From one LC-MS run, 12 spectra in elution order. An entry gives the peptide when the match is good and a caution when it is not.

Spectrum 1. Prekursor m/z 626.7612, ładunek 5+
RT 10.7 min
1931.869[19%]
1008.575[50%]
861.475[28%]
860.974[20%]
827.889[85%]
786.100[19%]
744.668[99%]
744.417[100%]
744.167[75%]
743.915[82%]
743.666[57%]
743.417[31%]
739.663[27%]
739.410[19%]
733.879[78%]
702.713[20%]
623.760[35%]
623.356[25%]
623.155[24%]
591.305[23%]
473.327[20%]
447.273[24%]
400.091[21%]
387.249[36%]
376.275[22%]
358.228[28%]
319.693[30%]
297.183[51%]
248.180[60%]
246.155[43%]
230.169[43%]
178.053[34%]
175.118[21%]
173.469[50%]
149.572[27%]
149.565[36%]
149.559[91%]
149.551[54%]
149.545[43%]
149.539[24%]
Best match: (tmt)-K(tmt)ADEQSSQSAEEK(tmt)PLPSRPK(tmt) via the M+1 peak 55%; or other 45%
Peak labels:
1931.869[19%] (unknown)
1008.575[50%] (unknown)
861.475[28%] (unknown)
860.974[20%] (unknown)
827.889[85%] (unknown)
786.100[19%] (y17+++)
744.668[99%] (unknown)
744.417[100%] (unknown)
744.167[75%] (unknown)
743.915[82%] (unknown)
743.666[57%] (unknown)
743.417[31%] (unknown)
739.663[27%] (unknown)
739.410[19%] (unknown)
733.879[78%] (unknown)
702.713[20%] (b13+++)
623.760[35%] (unknown)
623.356[25%] (p-NH3^5 13C)
623.155[24%] (p-NH3^5)
591.305[23%] (unknown)
473.327[20%] (y2)
447.273[24%] (unknown)
400.091[21%] (unknown)
387.249[36%] (b3++)
376.275[22%] (y1)
358.228[28%] (unknown)
319.693[30%] (unknown)
297.183[51%] (unknown)
248.180[60%] (unknown)
246.155[43%] (unknown)
230.169[43%] (tag ion)
178.053[34%] (unknown)
175.118[21%] (unknown)
173.469[50%] (unknown)
149.572[27%] (unknown)
149.565[36%] (unknown)
149.559[91%] (unknown)
149.551[54%] (unknown)
149.545[43%] (unknown)
149.539[24%] (unknown)

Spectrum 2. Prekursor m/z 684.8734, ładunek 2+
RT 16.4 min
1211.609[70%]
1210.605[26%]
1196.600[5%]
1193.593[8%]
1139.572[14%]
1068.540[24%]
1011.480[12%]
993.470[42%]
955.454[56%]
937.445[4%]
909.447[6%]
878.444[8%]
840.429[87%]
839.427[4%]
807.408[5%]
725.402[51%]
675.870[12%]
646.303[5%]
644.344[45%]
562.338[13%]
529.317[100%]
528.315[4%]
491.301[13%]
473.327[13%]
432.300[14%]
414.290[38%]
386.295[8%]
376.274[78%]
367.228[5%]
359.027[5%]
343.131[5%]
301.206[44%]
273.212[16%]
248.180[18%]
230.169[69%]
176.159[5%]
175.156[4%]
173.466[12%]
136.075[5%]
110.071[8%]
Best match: (tmt)-ALN(deam)DYADK(tmt) 99%
Peak labels:
1211.609[70%] (unknown)
1210.605[26%] (unknown)
1196.600[5%] (unknown)
1193.593[8%] (unknown)
1139.572[14%] (unknown)
1068.540[24%] (y7)
1011.480[12%] (unknown)
993.470[42%] (b7)
955.454[56%] (y6)
937.445[4%] (y6-H2O)
909.447[6%] (unknown)
878.444[8%] (b6)
840.429[87%] (y5)
839.427[4%] (unknown)
807.408[5%] (b5)
725.402[51%] (y4)
675.870[12%] (p-H2O++)
646.303[5%] (unknown)
644.344[45%] (b4)
562.338[13%] (y3)
529.317[100%] (b3)
528.315[4%] (unknown)
491.301[13%] (y2)
473.327[13%] (unknown)
432.300[14%] (unknown)
414.290[38%] (b2)
386.295[8%] (a2)
376.274[78%] (y1)
367.228[5%] (unknown)
359.027[5%] (unknown)
343.131[5%] (unknown)
301.206[44%] (b1)
273.212[16%] (a1)
248.180[18%] (unknown)
230.169[69%] (tag ion)
176.159[5%] (unknown)
175.156[4%] (unknown)
173.466[12%] (unknown)
136.075[5%] (Imm-Y)
110.071[8%] (unknown)

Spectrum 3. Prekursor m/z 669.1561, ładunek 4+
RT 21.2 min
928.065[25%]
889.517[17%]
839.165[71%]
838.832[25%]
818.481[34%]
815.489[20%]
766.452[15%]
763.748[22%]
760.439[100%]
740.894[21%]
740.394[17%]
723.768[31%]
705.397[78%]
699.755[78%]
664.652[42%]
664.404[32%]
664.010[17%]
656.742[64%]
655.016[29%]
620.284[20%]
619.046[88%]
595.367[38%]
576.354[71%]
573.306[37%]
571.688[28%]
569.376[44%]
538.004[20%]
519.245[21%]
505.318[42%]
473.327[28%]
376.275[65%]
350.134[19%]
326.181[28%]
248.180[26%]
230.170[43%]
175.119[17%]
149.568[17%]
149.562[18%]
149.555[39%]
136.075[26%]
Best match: (tmt)-DIDNK(tmt)K(tmt)PITAALEAEK(tmt) via the M+1 peak 99%
Peak labels:
928.065[25%] (b11++)
889.517[17%] (y6)
839.165[71%] (unknown)
838.832[25%] (unknown)
818.481[34%] (y5)
815.489[20%] (unknown)
766.452[15%] (b15+++)
763.748[22%] (unknown)
760.439[100%] (unknown)
740.894[21%] (unknown)
740.394[17%] (unknown)
723.768[31%] (unknown)
705.397[78%] (y4)
699.755[78%] (b13+++)
664.652[42%] (p-NH3++++)
664.404[32%] (p-H2O++++)
664.010[17%] (unknown)
656.742[64%] (b12+++)
655.016[29%] (unknown)
620.284[20%] (unknown)
619.046[88%] (b11+++)
595.367[38%] (b10+++)
576.354[71%] (y3)
573.306[37%] (b3)
571.688[28%] (b9+++)
569.376[44%] (unknown)
538.004[20%] (b8+++)
519.245[21%] (unknown)
505.318[42%] (y2)
473.327[28%] (unknown)
376.275[65%] (y1)
350.134[19%] (unknown)
326.181[28%] (unknown)
248.180[26%] (unknown)
230.170[43%] (tag ion)
175.119[17%] (unknown)
149.568[17%] (unknown)
149.562[18%] (unknown)
149.555[39%] (unknown)
136.075[26%] (unknown)

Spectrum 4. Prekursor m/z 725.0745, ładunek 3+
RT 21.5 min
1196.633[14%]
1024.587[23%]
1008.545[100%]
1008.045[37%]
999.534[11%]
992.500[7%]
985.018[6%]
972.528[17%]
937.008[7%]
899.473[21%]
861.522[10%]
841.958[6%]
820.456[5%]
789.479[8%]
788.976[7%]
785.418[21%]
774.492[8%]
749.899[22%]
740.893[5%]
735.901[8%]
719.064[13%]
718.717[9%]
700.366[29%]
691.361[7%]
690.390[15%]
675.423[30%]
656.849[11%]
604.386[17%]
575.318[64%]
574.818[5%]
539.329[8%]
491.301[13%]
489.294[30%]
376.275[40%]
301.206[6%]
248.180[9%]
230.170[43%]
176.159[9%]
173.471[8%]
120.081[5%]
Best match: (tmt)-AFK(tmt)D(cam)GDYSVALDK(tmt) 70%; or other 30%
Peak labels:
1196.633[14%] (y9)
1024.587[23%] (y7)
1008.545[100%] (unknown)
1008.045[37%] (unknown)
999.534[11%] (unknown)
992.500[7%] (unknown)
985.018[6%] (unknown)
972.528[17%] (unknown)
937.008[7%] (y12++)
899.473[21%] (b12++)
861.522[10%] (y6)
841.958[6%] (b11++)
820.456[5%] (unknown)
789.479[8%] (unknown)
788.976[7%] (unknown)
785.418[21%] (b10++)
774.492[8%] (y5)
749.899[22%] (b9++)
740.893[5%] (b9-H2O++)
735.901[8%] (unknown)
719.064[13%] (p-H2O+++)
718.717[9%] (unknown)
700.366[29%] (b8++)
691.361[7%] (b8-H2O++)
690.390[15%] (unknown)
675.423[30%] (y4)
656.849[11%] (b7++)
604.386[17%] (y3)
575.318[64%] (b6++)
574.818[5%] (unknown)
539.329[8%] (unknown)
491.301[13%] (y2)
489.294[30%] (b4++)
376.275[40%] (y1)
301.206[6%] (b1)
248.180[9%] (unknown)
230.170[43%] (tag ion)
176.159[9%] (unknown)
173.471[8%] (unknown)
120.081[5%] (Imm-F)

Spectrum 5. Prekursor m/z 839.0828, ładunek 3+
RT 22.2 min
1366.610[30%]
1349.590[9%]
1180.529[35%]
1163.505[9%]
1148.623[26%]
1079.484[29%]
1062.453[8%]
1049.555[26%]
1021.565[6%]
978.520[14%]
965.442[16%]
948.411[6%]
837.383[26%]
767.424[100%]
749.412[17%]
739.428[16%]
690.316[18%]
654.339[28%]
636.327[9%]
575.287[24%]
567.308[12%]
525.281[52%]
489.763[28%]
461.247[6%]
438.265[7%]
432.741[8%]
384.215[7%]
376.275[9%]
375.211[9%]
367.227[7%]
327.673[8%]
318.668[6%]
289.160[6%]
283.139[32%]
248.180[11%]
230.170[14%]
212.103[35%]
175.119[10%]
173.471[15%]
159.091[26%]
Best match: (tmt)-HAESLPNAVWTNQFDNTANR via the M+1 peak 99%
Peak labels:
1366.610[30%] (y11)
1349.590[9%] (y11-NH3)
1180.529[35%] (y10)
1163.505[9%] (y10-NH3)
1148.623[26%] (b9)
1079.484[29%] (y9)
1062.453[8%] (y9-NH3)
1049.555[26%] (b8)
1021.565[6%] (a8)
978.520[14%] (b7)
965.442[16%] (y8)
948.411[6%] (y8-NH3)
837.383[26%] (y7)
767.424[100%] (b5)
749.412[17%] (b5-H2O)
739.428[16%] (a5)
690.316[18%] (y6)
654.339[28%] (b4)
636.327[9%] (b4-H2O)
575.287[24%] (y5)
567.308[12%] (b3)
525.281[52%] (b8++)
489.763[28%] (b7++)
461.247[6%] (y4)
438.265[7%] (b2)
432.741[8%] (b6++)
384.215[7%] (b5++)
376.275[9%] (unknown)
375.211[9%] (b5-H2O++)
367.227[7%] (b1)
327.673[8%] (b4++)
318.668[6%] (b4-H2O++)
289.160[6%] (y2)
283.139[32%] (internal PNA)
248.180[11%] (unknown)
230.170[14%] (tag ion)
212.103[35%] (internal PN)
175.119[10%] (y1)
173.471[15%] (unknown)
159.091[26%] (Imm-W)

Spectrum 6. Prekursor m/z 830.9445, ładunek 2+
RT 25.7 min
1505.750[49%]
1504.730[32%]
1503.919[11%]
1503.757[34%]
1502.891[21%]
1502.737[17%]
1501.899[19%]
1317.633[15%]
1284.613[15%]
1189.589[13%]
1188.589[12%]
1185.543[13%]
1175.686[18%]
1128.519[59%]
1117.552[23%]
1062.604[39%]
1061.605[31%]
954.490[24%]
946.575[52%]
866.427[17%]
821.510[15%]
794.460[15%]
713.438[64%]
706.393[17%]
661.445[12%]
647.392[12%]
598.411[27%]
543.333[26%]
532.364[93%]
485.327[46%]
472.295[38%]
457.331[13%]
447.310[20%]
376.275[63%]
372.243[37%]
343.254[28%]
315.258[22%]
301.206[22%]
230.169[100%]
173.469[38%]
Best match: (tmt)-LEAYC(cam)FDGVK(tmt) via the M+1 peak 99%
Peak labels:
1505.750[49%] (unknown)
1504.730[32%] (unknown)
1503.919[11%] (unknown)
1503.757[34%] (unknown)
1502.891[21%] (unknown)
1502.737[17%] (unknown)
1501.899[19%] (unknown)
1317.633[15%] (y9)
1284.613[15%] (b9)
1189.589[13%] (y8 13C)
1188.589[12%] (y8)
1185.543[13%] (b8)
1175.686[18%] (unknown)
1128.519[59%] (b7)
1117.552[23%] (y7)
1062.604[39%] (unknown)
1061.605[31%] (unknown)
954.490[24%] (y6)
946.575[52%] (unknown)
866.427[17%] (b5)
821.510[15%] (unknown)
794.460[15%] (y5)
713.438[64%] (unknown)
706.393[17%] (b4)
661.445[12%] (unknown)
647.392[12%] (y4)
598.411[27%] (unknown)
543.333[26%] (b3)
532.364[93%] (y3)
485.327[46%] (unknown)
472.295[38%] (b2)
457.331[13%] (y2-H2O)
447.310[20%] (unknown)
376.275[63%] (y1)
372.243[37%] (unknown)
343.254[28%] (b1)
315.258[22%] (a1)
301.206[22%] (unknown)
230.169[100%] (tag ion)
173.469[38%] (unknown)

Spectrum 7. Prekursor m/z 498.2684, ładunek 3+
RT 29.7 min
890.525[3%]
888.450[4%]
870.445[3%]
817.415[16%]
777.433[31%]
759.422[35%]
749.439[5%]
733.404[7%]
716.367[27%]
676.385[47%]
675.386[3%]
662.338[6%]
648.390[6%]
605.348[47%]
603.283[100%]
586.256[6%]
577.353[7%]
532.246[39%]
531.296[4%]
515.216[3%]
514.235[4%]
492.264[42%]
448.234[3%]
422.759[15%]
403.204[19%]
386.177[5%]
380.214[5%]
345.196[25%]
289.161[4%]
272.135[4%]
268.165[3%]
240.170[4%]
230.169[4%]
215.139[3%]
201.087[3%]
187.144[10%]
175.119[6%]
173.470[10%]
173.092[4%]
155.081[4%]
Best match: (tmt)-N(deam)FLATLAENNR 99%
Peak labels:
890.525[3%] (b6)
888.450[4%] (y8)
870.445[3%] (y8-H2O)
817.415[16%] (y7)
777.433[31%] (b5)
759.422[35%] (b5-H2O)
749.439[5%] (a5)
733.404[7%] (unknown)
716.367[27%] (y6)
676.385[47%] (b4)
675.386[3%] (unknown)
662.338[6%] (unknown)
648.390[6%] (a4)
605.348[47%] (b3)
603.283[100%] (y5)
586.256[6%] (y5-NH3)
577.353[7%] (a3)
532.246[39%] (y4)
531.296[4%] (unknown)
515.216[3%] (y4-NH3)
514.235[4%] (y4-H2O)
492.264[42%] (b2)
448.234[3%] (unknown)
422.759[15%] (unknown)
403.204[19%] (y3)
386.177[5%] (y3-NH3)
380.214[5%] (unknown)
345.196[25%] (b1)
289.161[4%] (y2)
272.135[4%] (y2-NH3)
268.165[3%] (unknown)
240.170[4%] (unknown)
230.169[4%] (tag ion)
215.139[3%] (internal TL)
201.087[3%] (internal AE)
187.144[10%] (internal TL-CO)
175.119[6%] (y1)
173.470[10%] (unknown)
173.092[4%] (internal AT)
155.081[4%] (internal AT-H2O)

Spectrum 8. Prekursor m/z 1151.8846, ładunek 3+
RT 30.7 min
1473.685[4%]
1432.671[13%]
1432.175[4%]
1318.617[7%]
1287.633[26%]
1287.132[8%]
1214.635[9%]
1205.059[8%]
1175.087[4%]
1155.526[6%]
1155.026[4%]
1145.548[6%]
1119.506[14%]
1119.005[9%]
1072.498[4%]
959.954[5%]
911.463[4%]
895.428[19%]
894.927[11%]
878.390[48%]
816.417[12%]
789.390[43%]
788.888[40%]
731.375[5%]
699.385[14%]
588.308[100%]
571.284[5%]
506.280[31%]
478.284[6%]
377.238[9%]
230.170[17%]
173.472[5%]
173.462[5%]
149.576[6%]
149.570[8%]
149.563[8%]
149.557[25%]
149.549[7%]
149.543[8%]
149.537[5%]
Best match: (tmt)-FEPC(cam)DPEK(tmt)DPDEGFDAVIDLDPTAGSR via the M+3 peak 90%
Peak labels:
1473.685[4%] (unknown)
1432.671[13%] (b21++ 13C)
1432.175[4%] (b21++)
1318.617[7%] (unknown)
1287.633[26%] (y22++ 13C)
1287.132[8%] (y22++)
1214.635[9%] (y12)
1205.059[8%] (unknown)
1175.087[4%] (unknown)
1155.526[6%] (unknown)
1155.026[4%] (unknown)
1145.548[6%] (unknown)
1119.506[14%] (b15++ 13C)
1119.005[9%] (b15++)
1072.498[4%] (unknown)
959.954[5%] (unknown)
911.463[4%] (internal PEK(tmt)DPD)
895.428[19%] (b11++ 13C)
894.927[11%] (b11++)
878.390[48%] (b5)
816.417[12%] (y8)
789.390[43%] (b9++ 13C)
788.888[40%] (b9++)
731.375[5%] (b8++)
699.385[14%] (internal DPEK(tmt))
588.308[100%] (y6)
571.284[5%] (y6-NH3)
506.280[31%] (b2)
478.284[6%] (a2)
377.238[9%] (b1)
230.170[17%] (tag ion)
173.472[5%] (unknown)
173.462[5%] (unknown)
149.576[6%] (unknown)
149.570[8%] (unknown)
149.563[8%] (unknown)
149.557[25%] (unknown)
149.549[7%] (unknown)
149.543[8%] (unknown)
149.537[5%] (unknown)

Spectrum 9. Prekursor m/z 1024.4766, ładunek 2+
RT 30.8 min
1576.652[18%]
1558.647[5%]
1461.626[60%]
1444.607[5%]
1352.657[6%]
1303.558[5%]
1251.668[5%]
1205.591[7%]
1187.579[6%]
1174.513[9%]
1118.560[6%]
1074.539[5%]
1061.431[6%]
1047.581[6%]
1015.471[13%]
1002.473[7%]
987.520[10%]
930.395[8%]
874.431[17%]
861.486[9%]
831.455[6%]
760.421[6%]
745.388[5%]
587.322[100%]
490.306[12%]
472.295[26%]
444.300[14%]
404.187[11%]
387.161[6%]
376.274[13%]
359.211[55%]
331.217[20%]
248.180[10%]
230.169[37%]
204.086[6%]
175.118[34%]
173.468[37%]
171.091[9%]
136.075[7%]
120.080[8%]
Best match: (tmt)-EIN(deam)GTELMSFYENDR 99%
Peak labels:
1576.652[18%] (y13)
1558.647[5%] (y13-H2O)
1461.626[60%] (y12)
1444.607[5%] (y12-NH3)
1352.657[6%] (b10)
1303.558[5%] (y10)
1251.668[5%] (unknown)
1205.591[7%] (b9)
1187.579[6%] (b9-H2O)
1174.513[9%] (y9)
1118.560[6%] (b8)
1074.539[5%] (unknown)
1061.431[6%] (y8)
1047.581[6%] (unknown)
1015.471[13%] (p-H2O++)
1002.473[7%] (unknown)
987.520[10%] (b7)
930.395[8%] (y7)
874.431[17%] (b6)
861.486[9%] (unknown)
831.455[6%] (unknown)
760.421[6%] (unknown)
745.388[5%] (b5)
587.322[100%] (b3)
490.306[12%] (unknown)
472.295[26%] (b2)
444.300[14%] (a2)
404.187[11%] (y3)
387.161[6%] (y3-NH3)
376.274[13%] (unknown)
359.211[55%] (b1)
331.217[20%] (a1)
248.180[10%] (unknown)
230.169[37%] (tag ion)
204.086[6%] (unknown)
175.118[34%] (y1)
173.468[37%] (unknown)
171.091[9%] (unknown)
136.075[7%] (Imm-Y)
120.080[8%] (Imm-F)

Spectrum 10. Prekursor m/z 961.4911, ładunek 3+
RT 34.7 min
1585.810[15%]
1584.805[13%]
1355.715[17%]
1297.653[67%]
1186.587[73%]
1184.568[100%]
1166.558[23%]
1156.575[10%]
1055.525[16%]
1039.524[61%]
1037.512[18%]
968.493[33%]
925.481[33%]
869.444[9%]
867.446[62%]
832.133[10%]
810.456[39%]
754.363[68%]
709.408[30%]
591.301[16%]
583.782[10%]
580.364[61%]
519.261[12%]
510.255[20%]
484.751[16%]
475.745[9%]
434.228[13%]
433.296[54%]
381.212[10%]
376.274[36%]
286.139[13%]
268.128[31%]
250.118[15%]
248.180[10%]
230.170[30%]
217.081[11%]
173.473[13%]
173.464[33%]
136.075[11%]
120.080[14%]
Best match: (tmt)-METYLTSELPSTLFNDTEFGK(tmt) via the M+1 peak 99%
Peak labels:
1585.810[15%] (y12 13C)
1584.805[13%] (y12)
1355.715[17%] (unknown)
1297.653[67%] (b9)
1186.587[73%] (y8)
1184.568[100%] (b8)
1166.558[23%] (b8-H2O)
1156.575[10%] (a8)
1055.525[16%] (b7)
1039.524[61%] (y7)
1037.512[18%] (b7-H2O)
968.493[33%] (b6)
925.481[33%] (y6)
869.444[9%] (unknown)
867.446[62%] (b5)
832.133[10%] (unknown)
810.456[39%] (y5)
754.363[68%] (b4)
709.408[30%] (y4)
591.301[16%] (b3)
583.782[10%] (unknown)
580.364[61%] (y3)
519.261[12%] (unknown)
510.255[20%] (unknown)
484.751[16%] (unknown)
475.745[9%] (unknown)
434.228[13%] (unknown)
433.296[54%] (y2)
381.212[10%] (unknown)
376.274[36%] (y1)
286.139[13%] (internal PST)
268.128[31%] (internal PST-H2O)
250.118[15%] (unknown)
248.180[10%] (unknown)
230.170[30%] (tag ion)
217.081[11%] (internal SE)
173.473[13%] (unknown)
173.464[33%] (unknown)
136.075[11%] (Imm-Y)
120.080[14%] (Imm-F)

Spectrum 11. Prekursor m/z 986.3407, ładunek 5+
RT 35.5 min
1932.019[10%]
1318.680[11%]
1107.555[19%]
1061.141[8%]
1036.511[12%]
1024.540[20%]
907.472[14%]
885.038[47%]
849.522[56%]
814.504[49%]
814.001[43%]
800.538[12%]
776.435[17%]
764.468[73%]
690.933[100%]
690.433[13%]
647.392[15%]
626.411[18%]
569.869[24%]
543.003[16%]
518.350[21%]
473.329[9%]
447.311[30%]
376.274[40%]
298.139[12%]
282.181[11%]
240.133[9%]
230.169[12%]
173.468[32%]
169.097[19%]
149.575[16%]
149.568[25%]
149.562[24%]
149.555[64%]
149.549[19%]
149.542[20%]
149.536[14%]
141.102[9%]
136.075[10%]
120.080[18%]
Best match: (tmt)-K(tmt)LVGNPALEFVAAPALAPAEVQVDQNLLAQYQAEMEEAAK(tmt) via the M+3 peak 80%; or other 20%
Peak labels:
1932.019[10%] (unknown)
1318.680[11%] (unknown)
1107.555[19%] (y8)
1061.141[8%] (b17++)
1036.511[12%] (y7)
1024.540[20%] (unknown)
907.472[14%] (y6)
885.038[47%] (b13++)
849.522[56%] (b12++)
814.504[49%] (b11++ 13C)
814.001[43%] (b11++)
800.538[12%] (unknown)
776.435[17%] (y5)
764.468[73%] (b10++)
690.933[100%] (b9++)
690.433[13%] (unknown)
647.392[15%] (y4)
626.411[18%] (b8++)
569.869[24%] (b7++)
543.003[16%] (unknown)
518.350[21%] (y3)
473.329[9%] (unknown)
447.311[30%] (y2)
376.274[40%] (y1)
298.139[12%] (internal PAE)
282.181[11%] (internal PAL)
240.133[9%] (internal AAP)
230.169[12%] (tag ion)
173.468[32%] (unknown)
169.097[19%] (internal PA)
149.575[16%] (unknown)
149.568[25%] (unknown)
149.562[24%] (unknown)
149.555[64%] (unknown)
149.549[19%] (unknown)
149.542[20%] (unknown)
149.536[14%] (unknown)
141.102[9%] (internal PA-CO)
136.075[10%] (Imm-Y)
120.080[18%] (Imm-F)

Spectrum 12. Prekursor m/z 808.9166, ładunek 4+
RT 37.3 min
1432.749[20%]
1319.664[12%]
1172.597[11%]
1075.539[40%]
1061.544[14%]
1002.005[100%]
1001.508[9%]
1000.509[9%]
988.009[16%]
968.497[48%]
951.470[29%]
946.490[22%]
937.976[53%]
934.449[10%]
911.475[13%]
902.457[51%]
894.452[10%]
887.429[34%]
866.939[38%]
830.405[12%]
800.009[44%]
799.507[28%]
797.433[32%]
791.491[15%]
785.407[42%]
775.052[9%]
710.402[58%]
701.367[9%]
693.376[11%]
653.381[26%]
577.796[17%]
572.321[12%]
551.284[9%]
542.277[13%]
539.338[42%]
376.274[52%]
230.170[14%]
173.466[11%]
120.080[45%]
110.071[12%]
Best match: (tmt)-AGVDEEGLTAFLHYAAQFLGNSGNYK(tmt) via the M+2 peak 99%
Peak labels:
1432.749[20%] (b12)
1319.664[12%] (b11)
1172.597[11%] (b10)
1075.539[40%] (b18++)
1061.544[14%] (unknown)
1002.005[100%] (b17++)
1001.508[9%] (b8 13C)
1000.509[9%] (b8)
988.009[16%] (unknown)
968.497[48%] (y7)
951.470[29%] (y7-NH3)
946.490[22%] (unknown)
937.976[53%] (b16++)
934.449[10%] (unknown)
911.475[13%] (y6)
902.457[51%] (b15++)
894.452[10%] (y6-NH3)
887.429[34%] (b7)
866.939[38%] (b14++)
830.405[12%] (b6)
800.009[44%] (unknown)
799.507[28%] (unknown)
797.433[32%] (y5)
791.491[15%] (unknown)
785.407[42%] (b13++)
775.052[9%] (unknown)
710.402[58%] (y4)
701.367[9%] (b5)
693.376[11%] (y4-NH3)
653.381[26%] (y3)
577.796[17%] (unknown)
572.321[12%] (b4)
551.284[9%] (unknown)
542.277[13%] (unknown)
539.338[42%] (y2)
376.274[52%] (y1)
230.170[14%] (tag ion)
173.466[11%] (unknown)
120.080[45%] (Imm-F)
110.071[12%] (Imm-H)

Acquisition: The sample originates from Thermochaetoides thermophila. The peptides result from digestion with trypsin. Which instrument and fragmentation? Q Exactive Plus and HCD.